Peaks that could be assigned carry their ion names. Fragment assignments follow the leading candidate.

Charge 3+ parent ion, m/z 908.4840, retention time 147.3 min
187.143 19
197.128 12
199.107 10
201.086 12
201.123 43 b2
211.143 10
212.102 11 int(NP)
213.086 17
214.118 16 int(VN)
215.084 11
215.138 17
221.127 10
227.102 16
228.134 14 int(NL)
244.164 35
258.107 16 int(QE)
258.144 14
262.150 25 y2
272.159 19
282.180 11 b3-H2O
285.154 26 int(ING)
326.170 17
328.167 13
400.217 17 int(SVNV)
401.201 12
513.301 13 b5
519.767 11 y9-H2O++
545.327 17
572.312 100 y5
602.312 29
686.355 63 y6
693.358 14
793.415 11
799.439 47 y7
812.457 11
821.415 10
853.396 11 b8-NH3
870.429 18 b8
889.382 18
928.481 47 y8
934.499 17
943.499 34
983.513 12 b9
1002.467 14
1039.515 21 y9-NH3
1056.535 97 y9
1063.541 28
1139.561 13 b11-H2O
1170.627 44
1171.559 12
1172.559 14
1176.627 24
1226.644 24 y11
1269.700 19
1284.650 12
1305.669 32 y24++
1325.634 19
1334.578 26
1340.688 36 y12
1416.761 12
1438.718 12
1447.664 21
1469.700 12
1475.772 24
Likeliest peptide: ISVNVENNLSSLINGIQELNPNVSR, probability 99%
Mods: none; Formula: C115H195N35O41; Calculated monoisotopic mass: 2722.4250 Da; Mass error: +1.9 ppm; Cleavages seen: 13 of 24; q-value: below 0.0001; From protein: Uncharacterized protein (A0A671W178); Species: Sparus aurata

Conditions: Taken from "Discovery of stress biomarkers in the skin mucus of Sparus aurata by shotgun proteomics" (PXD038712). This one is from Sparus aurata. Recorded for this sample: material: skin mucus; treatment: hypoxia. Digestion: trypsin. Instrument | Q Exactive.